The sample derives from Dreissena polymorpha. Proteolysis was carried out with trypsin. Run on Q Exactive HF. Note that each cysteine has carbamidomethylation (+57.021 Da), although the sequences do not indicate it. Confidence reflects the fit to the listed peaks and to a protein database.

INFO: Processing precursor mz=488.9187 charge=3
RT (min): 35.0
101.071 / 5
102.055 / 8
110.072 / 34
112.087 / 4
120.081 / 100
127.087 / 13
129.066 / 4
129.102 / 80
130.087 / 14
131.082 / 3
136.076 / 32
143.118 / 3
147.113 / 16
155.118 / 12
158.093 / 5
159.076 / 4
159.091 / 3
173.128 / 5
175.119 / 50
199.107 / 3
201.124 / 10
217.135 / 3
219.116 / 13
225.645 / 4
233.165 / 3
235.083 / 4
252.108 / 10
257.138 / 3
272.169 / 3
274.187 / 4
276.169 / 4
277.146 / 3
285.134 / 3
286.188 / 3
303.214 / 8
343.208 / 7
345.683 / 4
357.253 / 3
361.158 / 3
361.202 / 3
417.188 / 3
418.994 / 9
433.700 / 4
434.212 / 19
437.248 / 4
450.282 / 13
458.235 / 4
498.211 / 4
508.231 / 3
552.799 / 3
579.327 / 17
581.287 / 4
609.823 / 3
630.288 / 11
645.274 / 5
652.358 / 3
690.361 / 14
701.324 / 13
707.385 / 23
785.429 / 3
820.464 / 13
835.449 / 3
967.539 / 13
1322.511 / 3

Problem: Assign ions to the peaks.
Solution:
* 120.08 = imm F
* 175.12 = y1
* 110.07 = imm H
* 707.39 = y5
* 434.21 = b4-CH4SO
* 579.33 = y4
* 690.36 = y5-NH3
* 967.54 = y7
* 450.28 = y3
* 219.12 = a2
* 820.46 = y6
* 252.11 = internal NH
* 102.06 = imm E
* 303.21 = y2
* 158.09 = y1-NH3
* 101.07 = imm Q
* 645.27 = b5
* 225.65 = y3++
* 276.17 = internal FK
* 581.29 = b5-CH4SO
* 112.09 = imm R-NH3
* 498.21 = b4
* 345.68 = y5-NH3++
* 361.16 = b3
* 609.82 = y9++
* 286.19 = y2-NH3
* 508.23 = b8++
* 285.13 = internal HF
* 257.14 = internal HF-CO
* 552.80 = y8++
* 217.14 = y3-NH3++

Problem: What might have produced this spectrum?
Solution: M[Oxidation]VNHFIQEFKR (secure)

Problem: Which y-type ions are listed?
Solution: y1, y2, y3, y4, y5, y6, y7, y8 and y9.

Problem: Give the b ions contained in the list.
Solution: b3, b4, b5 and b8.

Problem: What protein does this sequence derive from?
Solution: Heat shock protein 70 (DPMN_194807, A0A9D4BG43), residues 764 to 774 (other genes whose proteins hold it: 1).

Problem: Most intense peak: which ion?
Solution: The ion imm F accounts for m/z 120.081: the immonium ion of phenylalanine.